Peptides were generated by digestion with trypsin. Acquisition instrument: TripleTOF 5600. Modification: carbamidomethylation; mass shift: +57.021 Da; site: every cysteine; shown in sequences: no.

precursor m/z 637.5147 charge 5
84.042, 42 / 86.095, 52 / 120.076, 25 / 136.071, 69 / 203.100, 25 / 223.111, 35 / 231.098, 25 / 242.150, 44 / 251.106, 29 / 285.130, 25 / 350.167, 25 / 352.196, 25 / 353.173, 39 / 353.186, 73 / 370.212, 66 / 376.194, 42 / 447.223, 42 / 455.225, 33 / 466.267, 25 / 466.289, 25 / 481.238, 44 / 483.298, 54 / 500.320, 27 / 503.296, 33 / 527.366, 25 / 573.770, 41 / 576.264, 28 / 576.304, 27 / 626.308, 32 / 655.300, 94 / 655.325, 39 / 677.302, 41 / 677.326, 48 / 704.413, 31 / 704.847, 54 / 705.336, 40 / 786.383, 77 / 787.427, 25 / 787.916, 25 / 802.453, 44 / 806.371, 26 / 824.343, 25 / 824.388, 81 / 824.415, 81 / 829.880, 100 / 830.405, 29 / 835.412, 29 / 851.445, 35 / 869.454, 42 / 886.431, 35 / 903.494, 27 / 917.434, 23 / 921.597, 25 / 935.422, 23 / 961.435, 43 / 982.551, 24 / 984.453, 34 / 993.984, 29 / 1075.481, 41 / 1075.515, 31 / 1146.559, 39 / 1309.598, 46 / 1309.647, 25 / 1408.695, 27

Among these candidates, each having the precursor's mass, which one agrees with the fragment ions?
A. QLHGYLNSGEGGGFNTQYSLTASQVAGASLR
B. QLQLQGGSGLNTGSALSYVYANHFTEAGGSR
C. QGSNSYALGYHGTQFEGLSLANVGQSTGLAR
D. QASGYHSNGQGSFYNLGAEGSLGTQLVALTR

It's B: QLQLQGGSGLNTGSALSYVYANHFTEAGGSR. b and y ions matched to peaks: 2 for A, 19 for B, 1 for C and 0 for D.

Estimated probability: 99%
Identified fragments: 86.095 (imm(L/I)); 231.098 (int. TE); 242.150 (b2); 352.196 (b3-H2O); 353.186 (b3-NH3); 370.212 (b3); 376.194 (y4); 447.223 (y5); 466.267 (b4-NH3); 483.298 (b4); 573.770 (y11²⁺); 576.264 (y6); 655.300 (y12²⁺); 677.326 (y7); 704.847 (y13²⁺); 806.371 (y8-H2O); 824.388 (y8); 829.880 (y15²⁺); 851.445 (b9-H2O); 869.454 (b9); 886.431 (y16²⁺); 961.435 (y9); 982.551 (b10); 993.984 (y19²⁺); 1075.481 (y10); 1309.598 (y12)